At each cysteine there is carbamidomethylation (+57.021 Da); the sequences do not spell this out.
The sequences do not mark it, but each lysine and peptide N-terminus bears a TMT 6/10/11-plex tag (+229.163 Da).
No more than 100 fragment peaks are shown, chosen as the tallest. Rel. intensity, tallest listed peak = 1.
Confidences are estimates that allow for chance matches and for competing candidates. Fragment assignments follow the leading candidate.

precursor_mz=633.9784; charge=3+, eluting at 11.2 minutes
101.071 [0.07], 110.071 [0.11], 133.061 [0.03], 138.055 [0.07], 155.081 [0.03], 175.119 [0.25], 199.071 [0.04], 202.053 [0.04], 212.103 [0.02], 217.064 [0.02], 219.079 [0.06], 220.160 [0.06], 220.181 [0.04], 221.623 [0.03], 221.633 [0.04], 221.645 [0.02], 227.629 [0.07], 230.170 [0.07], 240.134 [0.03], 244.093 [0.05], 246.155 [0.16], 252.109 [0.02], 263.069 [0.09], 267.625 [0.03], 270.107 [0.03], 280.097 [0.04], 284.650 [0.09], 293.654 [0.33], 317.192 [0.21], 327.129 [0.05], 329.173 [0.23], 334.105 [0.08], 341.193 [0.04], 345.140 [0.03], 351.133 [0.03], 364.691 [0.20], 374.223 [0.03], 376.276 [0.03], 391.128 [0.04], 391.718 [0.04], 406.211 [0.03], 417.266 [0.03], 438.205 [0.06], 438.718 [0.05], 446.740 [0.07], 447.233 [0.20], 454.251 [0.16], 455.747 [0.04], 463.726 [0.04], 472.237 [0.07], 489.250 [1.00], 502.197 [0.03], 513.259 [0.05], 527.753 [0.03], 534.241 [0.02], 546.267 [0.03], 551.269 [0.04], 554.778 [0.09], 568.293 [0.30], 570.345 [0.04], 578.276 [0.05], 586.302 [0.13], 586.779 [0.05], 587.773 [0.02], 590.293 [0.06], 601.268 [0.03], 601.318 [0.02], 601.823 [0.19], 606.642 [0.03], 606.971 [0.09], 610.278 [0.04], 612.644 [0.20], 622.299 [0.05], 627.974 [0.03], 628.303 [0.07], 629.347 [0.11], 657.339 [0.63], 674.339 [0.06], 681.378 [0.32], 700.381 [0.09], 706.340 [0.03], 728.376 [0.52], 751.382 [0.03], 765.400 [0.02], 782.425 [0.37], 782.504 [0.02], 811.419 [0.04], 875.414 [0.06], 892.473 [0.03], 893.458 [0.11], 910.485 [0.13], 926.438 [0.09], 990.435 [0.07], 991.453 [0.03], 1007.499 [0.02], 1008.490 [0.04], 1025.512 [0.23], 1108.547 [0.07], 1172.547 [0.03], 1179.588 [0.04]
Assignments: 175.12: y1+ +R, 246.16: y2+ +A, 317.19: y3+ +A, 454.25: y4+ +H, 227.63: y4++, 568.29: y5+ +N, 284.65: y5++, 681.38: y6+ +L, 341.19: y6++, 782.43: y7+ +T, 391.72: y7++, 910.49: y8+ +Q, 455.75: y8++, 1025.51: y9+ +D, 513.26: y9++, 1172.55: y10+ +M[Oxidation], 586.78: y10++, 622.30: y11++ +A, 706.34: y13++ +PA, 374.22: b2+ +GS, 489.25: b3+ +D, 586.30: b4+ +P, 657.34: b5+ +A, 728.38: b6+ +A, 875.41: b7+ +M[Oxidation], 990.44: b8+ +D, 551.27: y5-NH3+, 765.40: y7-NH3+, 892.47: y8-H2O+, 893.46: y8-NH3+, 446.74: y8-H2O++, 447.23: y8-NH3++, 1007.50: y9-H2O+, 1008.49: y9-NH3+, 1108.55: y10-CH4SO+, 554.78: y10-CH4SO++, 1179.59: y11-CH4SO+, 590.29: y11-CH4SO++, 674.34: y13-CH4SO++, 926.44: b8-CH4SO+, 629.35: a5+, 700.38: a6+, 612.64: parent-CH4SO+++, 627.97: parent-H2O+++, 628.30: parent-NH3+++, 219.08: int(AM[Oxidation]), 240.13: int(PAA), 244.09: int(DQ), 252.11: int(NH), 263.07: int(M[Oxidation]D), 327.13: int(DQT-H2O), 334.11: int(AM[Oxidation]D), 345.14: int(DQT), 391.13: int(M[Oxidation]DQ), 502.20: int(PAAM[Oxidation]D), 101.07: Q immonium, 110.07: H immonium, 230.17: cleaved tag
Putative peptide: GSDPAAM[Oxidation]DQTLNHAAR [confident, 99%]
Theoretical neutral mass: 1898.9108 Da
Share of listed intensity explained: 76%
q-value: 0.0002
Protein match: Universal stress protein (DQK91_04860, A0A6P1ZK66)
Residues: 180-195
Species: Oceanidesulfovibrio marinus
Observed mass: 1898.913 Da

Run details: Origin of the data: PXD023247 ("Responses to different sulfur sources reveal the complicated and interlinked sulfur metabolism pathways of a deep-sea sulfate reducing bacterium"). The material is from Oceanidesulfovibrio marinus. Sample details: run type: fraction series; strain: CS1; material: cells. Digestion of the proteins employed trypsin. Instrument: Q Exactive Plus, HCD.